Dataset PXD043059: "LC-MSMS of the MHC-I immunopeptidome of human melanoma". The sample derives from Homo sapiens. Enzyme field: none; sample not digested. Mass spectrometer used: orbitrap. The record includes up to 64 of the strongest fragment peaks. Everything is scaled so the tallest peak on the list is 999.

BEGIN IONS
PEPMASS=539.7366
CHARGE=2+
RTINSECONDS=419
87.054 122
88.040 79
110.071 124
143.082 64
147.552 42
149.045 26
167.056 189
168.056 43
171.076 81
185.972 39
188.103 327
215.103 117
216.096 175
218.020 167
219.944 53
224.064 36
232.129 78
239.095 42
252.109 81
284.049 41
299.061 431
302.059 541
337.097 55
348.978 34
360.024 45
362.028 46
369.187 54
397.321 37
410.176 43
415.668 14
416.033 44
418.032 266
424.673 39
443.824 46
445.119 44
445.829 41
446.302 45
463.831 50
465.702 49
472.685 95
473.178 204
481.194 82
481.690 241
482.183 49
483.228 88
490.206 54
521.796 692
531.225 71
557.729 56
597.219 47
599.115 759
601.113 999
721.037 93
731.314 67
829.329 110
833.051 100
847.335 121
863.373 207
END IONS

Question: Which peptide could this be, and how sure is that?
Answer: NTDQHNHNV
Assignment confidence: confident

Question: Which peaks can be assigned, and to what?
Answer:
87.05 → a1
88.04 → imm(D)
110.07 → imm(H)
188.10 → a2
215.10 → y2-NH3
216.10 → b2
232.13 → y2
369.19 → y3
472.69 → b8-NH3 2+
481.19 → b8 2+
483.23 → y4
531.23 → precursor-NH3 2+
731.31 → y6-NH3
829.33 → b7-H2O
847.34 → b7
863.37 → y7